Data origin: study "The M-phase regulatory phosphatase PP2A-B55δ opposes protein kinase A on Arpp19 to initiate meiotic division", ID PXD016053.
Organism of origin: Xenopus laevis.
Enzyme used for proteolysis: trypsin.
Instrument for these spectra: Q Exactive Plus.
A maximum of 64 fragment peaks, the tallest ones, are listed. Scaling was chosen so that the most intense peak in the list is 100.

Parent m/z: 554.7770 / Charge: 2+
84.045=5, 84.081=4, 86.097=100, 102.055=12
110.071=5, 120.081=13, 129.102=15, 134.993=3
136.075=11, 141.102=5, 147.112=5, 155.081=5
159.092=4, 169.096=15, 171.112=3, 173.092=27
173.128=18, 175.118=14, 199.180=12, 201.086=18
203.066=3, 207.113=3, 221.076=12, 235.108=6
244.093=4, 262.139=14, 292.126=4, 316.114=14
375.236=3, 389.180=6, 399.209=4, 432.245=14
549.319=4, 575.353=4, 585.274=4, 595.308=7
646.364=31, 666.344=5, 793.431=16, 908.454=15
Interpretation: AEDFPNLFR
Probability correct: 0.95
Molecular formula: C51H73N13O15; Calculated monoisotopic mass: 1107.5349 Da; Bond coverage: 5 of 8; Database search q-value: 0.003; Measured neutral mass: 1107.539 Da; Order not fixed by the main ion series: A1-E2, N6-F8
Explained peaks:
84.045 imm E-H2O
86.097 imm L/I
102.055 imm E
120.081 imm F
173.092 a2
175.118 y1
201.086 b2
316.114 b3
549.319 y4
646.364 y5
793.431 y6
908.454 y7